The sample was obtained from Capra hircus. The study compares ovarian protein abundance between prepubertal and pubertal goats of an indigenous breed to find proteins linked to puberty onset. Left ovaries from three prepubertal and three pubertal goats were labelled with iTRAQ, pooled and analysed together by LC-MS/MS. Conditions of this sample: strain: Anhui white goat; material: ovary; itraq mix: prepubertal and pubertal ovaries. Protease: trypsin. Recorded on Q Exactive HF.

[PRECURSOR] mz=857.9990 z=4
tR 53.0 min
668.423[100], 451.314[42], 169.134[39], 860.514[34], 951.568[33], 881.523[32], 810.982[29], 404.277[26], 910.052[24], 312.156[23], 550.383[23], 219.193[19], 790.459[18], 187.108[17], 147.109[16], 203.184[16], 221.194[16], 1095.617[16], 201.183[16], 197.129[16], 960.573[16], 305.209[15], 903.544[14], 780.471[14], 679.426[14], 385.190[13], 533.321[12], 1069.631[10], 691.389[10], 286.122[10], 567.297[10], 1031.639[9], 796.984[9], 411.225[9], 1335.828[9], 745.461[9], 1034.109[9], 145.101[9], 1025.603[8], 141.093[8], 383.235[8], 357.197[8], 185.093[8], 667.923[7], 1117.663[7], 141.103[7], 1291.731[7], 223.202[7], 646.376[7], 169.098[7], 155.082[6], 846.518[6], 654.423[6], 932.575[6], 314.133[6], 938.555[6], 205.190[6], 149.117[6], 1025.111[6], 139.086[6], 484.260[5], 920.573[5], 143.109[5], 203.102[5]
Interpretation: (+304.21)-VETGVLK(+304.21)PGMVVTFAPVN(+0.98)VTTEVK(+304.21)
Match probability: 0.95
Formula: C135[13C]21H262N35[15N]3O44S | Theoretical neutral mass: 3427.9768 Da | Precursor mass error: -2.9 ppm | Intensity explained: 72% | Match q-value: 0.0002 | Neutral mass: 3427.967 Da | Residues the ladder does not order: T3-G4, P8-G9, P16-V17, N18-V19
Fragment matches:
y1 451.314
y2 550.383
y3 679.426
y4 780.471
y5 881.523
y7 1095.617
y9 1291.731
y9(2+) 646.376
b1 404.277
b2 533.321
b4 691.389
b5 790.459
b6 903.544
b7 1335.828
b7(2+) 668.423
b9(2+) 745.461
b10(2+) 810.982
b11(2+) 860.514
b12(2+) 910.052
b13(2+) 960.573
b14(2+) 1034.109
b15(2+) 1069.631
b13-H2O(2+) 951.568
b14-H2O(2+) 1025.111
b14-NH3(2+) 1025.603
internal AP-CO 141.103
internal PG 155.082
internal AP 169.098
internal PV-CO 169.134
internal TT-H2O 185.093
internal PV 197.129
internal TT 203.102
internal PGM 286.122
internal PVN(+0.98) 312.156
internal PGMV 385.190
internal PVN(+0.98)V 411.225
internal PGMVV 484.260